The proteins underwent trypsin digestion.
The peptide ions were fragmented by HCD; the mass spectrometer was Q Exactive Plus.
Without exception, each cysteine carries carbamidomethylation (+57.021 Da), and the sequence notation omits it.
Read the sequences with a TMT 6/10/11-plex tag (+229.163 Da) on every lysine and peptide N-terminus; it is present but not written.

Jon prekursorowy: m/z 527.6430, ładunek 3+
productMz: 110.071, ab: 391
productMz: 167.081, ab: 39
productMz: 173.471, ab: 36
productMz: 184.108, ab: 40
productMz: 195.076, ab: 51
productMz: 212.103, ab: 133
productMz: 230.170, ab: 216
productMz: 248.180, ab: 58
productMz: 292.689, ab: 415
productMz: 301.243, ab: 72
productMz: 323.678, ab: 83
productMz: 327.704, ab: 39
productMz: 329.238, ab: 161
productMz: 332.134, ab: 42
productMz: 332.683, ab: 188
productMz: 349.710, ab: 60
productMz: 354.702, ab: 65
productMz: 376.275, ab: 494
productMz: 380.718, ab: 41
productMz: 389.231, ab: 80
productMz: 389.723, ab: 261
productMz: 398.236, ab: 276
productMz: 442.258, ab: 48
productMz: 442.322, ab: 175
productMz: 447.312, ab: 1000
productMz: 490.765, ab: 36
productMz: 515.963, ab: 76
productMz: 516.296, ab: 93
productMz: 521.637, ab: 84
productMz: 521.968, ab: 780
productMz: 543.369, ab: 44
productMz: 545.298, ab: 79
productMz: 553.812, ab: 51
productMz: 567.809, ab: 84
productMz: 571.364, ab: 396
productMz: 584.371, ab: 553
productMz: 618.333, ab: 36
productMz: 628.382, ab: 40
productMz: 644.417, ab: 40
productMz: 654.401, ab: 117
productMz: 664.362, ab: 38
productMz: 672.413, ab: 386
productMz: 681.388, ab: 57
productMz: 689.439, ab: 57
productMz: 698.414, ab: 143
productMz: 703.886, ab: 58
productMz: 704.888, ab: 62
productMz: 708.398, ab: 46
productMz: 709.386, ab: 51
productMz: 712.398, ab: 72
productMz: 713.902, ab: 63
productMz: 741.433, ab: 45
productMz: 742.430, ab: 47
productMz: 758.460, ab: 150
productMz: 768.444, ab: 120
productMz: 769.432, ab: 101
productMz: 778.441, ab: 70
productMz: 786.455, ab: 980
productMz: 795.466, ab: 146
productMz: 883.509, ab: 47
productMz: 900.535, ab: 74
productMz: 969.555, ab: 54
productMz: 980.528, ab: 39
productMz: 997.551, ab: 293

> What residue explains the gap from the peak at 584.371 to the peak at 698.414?
Delta = 114.043; match: asparagine (N) (residue mass 114.043).

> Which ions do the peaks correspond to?
376.275: y1; 447.312: y2; 584.371: y3; 292.689: y3^2+; 698.414: y4; 349.710: y4^2+; 795.466: y5; 398.236: y5^2+; 329.238: b1; 442.322: b2; 571.364: b3; 672.413: b4; 786.455: b5; 883.509: b6; 997.551: b7; 567.809: b8^2+; 681.388: y4-NH3; 778.441: y5-NH3; 389.723: y5-NH3^2+; 618.333: y9-NH3^2+; 654.401: b4-H2O; 768.444: b5-H2O; 769.432: b5-NH3; 980.528: b7-NH3; 301.243: a1; 543.369: a3; 644.417: a4; 758.460: a5; 969.555: a7; 521.637: p-H2O^3+; 521.968: p-NH3^3+; 184.108: internal NP-CO; 212.103: internal NP; 110.071: immonium H; 230.170: cleaved tag

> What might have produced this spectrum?
VLETNPNHAK [high, 99%]

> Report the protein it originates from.
Uncharacterized protein (CTHT_0004500, G0RXW2, Chaetomium thermophilum), residues 246 to 255.

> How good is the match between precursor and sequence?
Calculated m/z: 527.6435; error: -1.0 ppm.